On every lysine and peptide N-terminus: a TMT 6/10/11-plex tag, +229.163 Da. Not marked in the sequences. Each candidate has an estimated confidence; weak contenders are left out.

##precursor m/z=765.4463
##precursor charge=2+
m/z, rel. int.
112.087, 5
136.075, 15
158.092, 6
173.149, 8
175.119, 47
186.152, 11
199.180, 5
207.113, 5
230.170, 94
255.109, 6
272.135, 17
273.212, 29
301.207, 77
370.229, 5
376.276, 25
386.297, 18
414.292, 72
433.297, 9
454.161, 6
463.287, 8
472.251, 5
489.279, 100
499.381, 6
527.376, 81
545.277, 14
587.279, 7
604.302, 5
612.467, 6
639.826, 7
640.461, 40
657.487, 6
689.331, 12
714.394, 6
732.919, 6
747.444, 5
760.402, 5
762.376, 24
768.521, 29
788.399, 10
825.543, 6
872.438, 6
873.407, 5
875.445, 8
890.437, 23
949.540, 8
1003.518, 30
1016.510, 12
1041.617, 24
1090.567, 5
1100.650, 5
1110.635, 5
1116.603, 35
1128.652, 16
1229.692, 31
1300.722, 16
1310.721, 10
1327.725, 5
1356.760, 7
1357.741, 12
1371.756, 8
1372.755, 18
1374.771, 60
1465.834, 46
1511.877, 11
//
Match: ALLLQGTDSLNR 0.99
Mods: only the fixed ones
Elemental formula: C63[13C]4H117N18[15N]O21
Theoretical neutral mass: 1528.8776 Da
Matched intensity: 68%
Cleavages seen: 10 of 11
Neutral mass: 1528.878 Da
Peaks accounted for: 112.087 -> imm R-NH3; 158.092 -> y1-NH3; 175.119 -> y1; 230.170 -> whole tag; 272.135 -> y2-NH3; 273.212 -> a1; 301.207 -> b1; 386.297 -> a2; 414.292 -> b2; 472.251 -> y4-NH3; 489.279 -> y4; 499.381 -> a3; 527.376 -> b3; 587.279 -> y5-NH3; 604.302 -> y5; 612.467 -> a4; 640.461 -> b4; 762.376 -> y7; 768.521 -> b5; 825.543 -> b6; 873.407 -> y8-NH3; 890.437 -> y8; 1003.518 -> y9; 1041.617 -> b8; 1100.650 -> a9; 1110.635 -> b9-H2O; 1116.603 -> y10; 1128.652 -> b9; 1229.692 -> y11

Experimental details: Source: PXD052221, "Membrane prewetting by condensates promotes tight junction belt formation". This one is from Canis lupus familiaris. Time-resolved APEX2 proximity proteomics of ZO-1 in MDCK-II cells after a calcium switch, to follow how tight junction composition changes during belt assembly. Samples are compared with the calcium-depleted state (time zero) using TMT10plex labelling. Sample conditions: strain: MDCK-II. The protease used was trypsin. Instrument: Orbitrap Fusion Lumos.